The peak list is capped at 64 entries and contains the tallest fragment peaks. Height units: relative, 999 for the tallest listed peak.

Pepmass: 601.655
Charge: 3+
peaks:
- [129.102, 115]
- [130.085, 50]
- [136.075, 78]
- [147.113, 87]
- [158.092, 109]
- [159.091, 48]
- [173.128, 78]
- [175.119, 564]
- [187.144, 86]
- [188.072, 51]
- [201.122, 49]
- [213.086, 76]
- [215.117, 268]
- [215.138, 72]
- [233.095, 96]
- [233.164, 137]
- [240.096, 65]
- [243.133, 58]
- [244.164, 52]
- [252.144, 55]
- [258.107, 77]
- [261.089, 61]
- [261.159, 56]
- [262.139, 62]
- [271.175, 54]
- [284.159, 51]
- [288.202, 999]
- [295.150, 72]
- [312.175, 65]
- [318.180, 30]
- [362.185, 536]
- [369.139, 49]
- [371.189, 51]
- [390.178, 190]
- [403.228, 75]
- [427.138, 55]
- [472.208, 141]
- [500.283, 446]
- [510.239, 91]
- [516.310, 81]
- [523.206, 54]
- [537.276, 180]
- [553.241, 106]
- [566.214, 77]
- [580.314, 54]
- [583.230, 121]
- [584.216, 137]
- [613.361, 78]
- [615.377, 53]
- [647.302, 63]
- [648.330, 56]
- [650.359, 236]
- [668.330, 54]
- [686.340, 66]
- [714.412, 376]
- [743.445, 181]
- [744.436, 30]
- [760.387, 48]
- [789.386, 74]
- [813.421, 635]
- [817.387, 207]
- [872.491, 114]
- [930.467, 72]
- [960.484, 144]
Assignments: 175.119 is y1 +R, 288.202 is y2 +L, 403.228 is y3 +D, 500.283 is y4 +P, 613.361 is y5 +I, 714.412 is y6 +T, 261.159 is b2 +FL, 647.302 is b5 +EQE, 760.387 is b6 +L, 158.092 is y1-NH3, 271.175 is y2-NH3, 233.164 is a2, 371.189 is int. LEQ
Best candidate: FLEQELETVTIPDLR
Confidence: 0.99
Elemental formula: C81H131N19O27; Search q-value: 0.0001; Observed mass: 1801.943 Da; Order not fixed by the main ion series: F1-L2, E3-E5, E7-V9

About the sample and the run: Digestion was done with trypsin.